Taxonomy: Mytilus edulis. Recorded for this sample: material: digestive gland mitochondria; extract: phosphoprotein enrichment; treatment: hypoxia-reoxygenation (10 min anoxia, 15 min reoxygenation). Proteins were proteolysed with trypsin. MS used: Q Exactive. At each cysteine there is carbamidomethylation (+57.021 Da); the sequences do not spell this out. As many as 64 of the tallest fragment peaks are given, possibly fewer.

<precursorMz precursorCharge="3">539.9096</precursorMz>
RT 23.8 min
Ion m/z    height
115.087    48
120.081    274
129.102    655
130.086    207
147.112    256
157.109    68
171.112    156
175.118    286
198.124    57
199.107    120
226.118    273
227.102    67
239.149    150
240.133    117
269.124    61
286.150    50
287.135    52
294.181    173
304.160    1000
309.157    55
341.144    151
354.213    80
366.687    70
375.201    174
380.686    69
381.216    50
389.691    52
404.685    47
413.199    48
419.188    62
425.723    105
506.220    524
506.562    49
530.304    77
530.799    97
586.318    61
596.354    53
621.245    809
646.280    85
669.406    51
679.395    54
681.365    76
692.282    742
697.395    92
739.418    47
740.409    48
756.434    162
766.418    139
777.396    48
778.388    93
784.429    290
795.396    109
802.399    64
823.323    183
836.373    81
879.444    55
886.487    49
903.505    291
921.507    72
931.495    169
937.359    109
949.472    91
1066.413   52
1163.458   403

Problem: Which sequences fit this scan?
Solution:
#1 TPQKPENMADSDER	99%

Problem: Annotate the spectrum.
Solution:
mz,ion
304.160,y2
621.245,y5
692.282,y6
506.220,y4
1163.458,y10
175.118,y1
226.118,internal PQ
823.323,y7
171.112,a2
341.144,internal PEN
199.107,b2
795.396,b7
937.359,y8
646.280,y11++
354.213,internal PQK
157.109,y1-H2O
227.102,internal PE
419.188,y3
198.124,internal PQ-CO
309.157,b3-H2O
389.691,b7-NH3++
1066.413,y9
287.135,y2-NH3
286.150,y2-H2O

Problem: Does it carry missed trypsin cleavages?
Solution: Zero missed sites.

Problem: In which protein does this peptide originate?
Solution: Protein odr-4 homolog (MEDL_40987, A0A8S3TBL0), residues 68 to 81; it is shared, with other genes numbering 1.